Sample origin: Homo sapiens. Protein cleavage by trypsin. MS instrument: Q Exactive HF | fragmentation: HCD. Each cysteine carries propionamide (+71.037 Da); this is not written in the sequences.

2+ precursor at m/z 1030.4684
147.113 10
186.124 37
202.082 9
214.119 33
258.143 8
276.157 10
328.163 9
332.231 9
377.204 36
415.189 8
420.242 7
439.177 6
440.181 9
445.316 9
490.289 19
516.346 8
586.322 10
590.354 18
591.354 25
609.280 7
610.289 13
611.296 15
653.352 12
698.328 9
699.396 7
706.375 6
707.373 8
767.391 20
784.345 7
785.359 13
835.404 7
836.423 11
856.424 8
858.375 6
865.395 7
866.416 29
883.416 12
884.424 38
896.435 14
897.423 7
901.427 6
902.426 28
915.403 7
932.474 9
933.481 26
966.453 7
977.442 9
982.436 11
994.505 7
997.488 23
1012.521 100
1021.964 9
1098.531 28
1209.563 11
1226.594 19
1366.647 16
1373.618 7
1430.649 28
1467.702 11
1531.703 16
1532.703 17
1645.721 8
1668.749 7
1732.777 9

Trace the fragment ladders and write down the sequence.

The precursor, m/z 1030.4684 with charge state 2+, has neutral mass 2058.922 Da.

y series, read from the C-terminus, beginning at water plus a proton (19.018):
y1 147.113: +128.095 = K
y2 276.157: +129.044 = E
y3 377.204: +101.047 = T
y4 490.289: +113.085 = L/I
y5 653.352: +163.063 = Y
y6 767.391: +114.039 = N
y7 896.435: +129.044 = E
y8 997.488: +101.053 = T
y9 1098.531: +101.043 = T
y10 1226.594: +128.063 = Q
y11 1373.618: +147.024 = M(+15.99)
y12 1430.649: +57.031 = G
y13 1531.703: +101.054 = T
y15 1732.777: +201.074 = a gap consistent with N + S
MH+ minus the last y ion: 327.15 = a gap that this step does not resolve

Series: b; read from: N-terminus; start: a proton (1.007):
b2 214.119: +213.112 = a gap consistent with G + R, or N + V
b3 328.163: +114.044 = N
b4 415.189: +87.026 = S

Joining the ladders at b 415.189 and y 1531.703: 114.04 = N

What the steps support is {213.112}NSNTGM(ox)QTTENYLTEK; they leave the rest open. L stands for leucine or isoleucine, which have the same mass.

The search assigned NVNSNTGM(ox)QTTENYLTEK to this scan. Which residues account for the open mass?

213.112 Da is NV, whose residues add up to 213.111.
Whole peptide: calculated 2058.916 Da, measured 2058.922.

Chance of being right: 99%
Labelled peaks: 147.113 y1 | 276.157 y2 | 377.204 y3 | 490.289 y4 | 653.352 y5 | 767.391 y6 | 896.435 y7 | 997.488 y8 | 1098.531 y9 | 1226.594 y10 | 1373.618 y11 | 1430.649 y12 | 1531.703 y13 | 1645.721 y14 | 1732.777 y15 | 214.119 b2 | 328.163 b3 | 415.189 b4 | 258.143 y2-H2O | 1209.563 y10-NH3 | 1366.647 y12-CH4SO | 1467.702 y13-CH4SO | 858.375 y15-NH3²⁺ | 915.403 y16-NH3²⁺ | 186.124 a2 | 1021.964 precursor-NH3²⁺ | 202.082 int NS | 1532.703 y13 M+1